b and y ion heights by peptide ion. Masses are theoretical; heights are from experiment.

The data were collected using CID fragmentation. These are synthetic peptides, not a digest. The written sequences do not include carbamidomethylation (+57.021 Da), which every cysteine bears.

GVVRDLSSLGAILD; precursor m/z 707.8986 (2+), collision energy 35
247.129	10	y2
360.213	6	y3
412.267	3	b4
431.250	2	y4
488.271	9	y5
492.777	3	b10++
527.294	2	b5
528.296	39	b11++
584.838	100	b12++
601.356	6	y6
629.854	2	y12++
640.378	9	b6
641.380	74	b13++
679.388	12	y13++
688.388	5	y7
727.410	9	b7
775.420	4	y8
814.442	7	b8
927.526	29	b9
984.547	6	b10
1003.531	1	y10
1055.584	42	b11
1168.668	37	b12

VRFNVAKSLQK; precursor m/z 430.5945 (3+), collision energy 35
147.113	15	y1
256.177	7	b2
259.148	6	b4++
275.171	5	y2
302.195	11	y5++
308.682	13	b5++
337.713	16	y6++
344.200	4	b6++
387.248	5	y7++
388.255	11	y3
403.245	6	b3
408.248	3	b7++
444.269	1	y8++
451.764	10	b8++
475.287	87	y4
508.306	17	b9++
517.288	100	b4
572.335	19	b10++
595.854	1	y10++
603.382	76	y5
616.357	86	b5
674.420	32	y6
687.394	84	b6
773.488	1	y7
815.489	8	b7
1015.605	1	b9

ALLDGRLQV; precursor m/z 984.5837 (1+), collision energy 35
515.330	1	y4
572.352	100	y5
626.362	12	b6
687.378	3	y6
739.446	4	b7
800.462	1	y7
867.505	10	b8

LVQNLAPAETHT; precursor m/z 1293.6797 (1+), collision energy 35
487.215	2	y4
558.252	1	y5
568.345	2	b5
639.382	7	b6
655.305	100	y6
726.342	22	y7
736.435	2	b7
807.472	1	b8
839.426	6	y8
936.515	8	b9
953.469	12	y9
1037.563	7	b10
1081.527	5	y10
1174.621	34	b11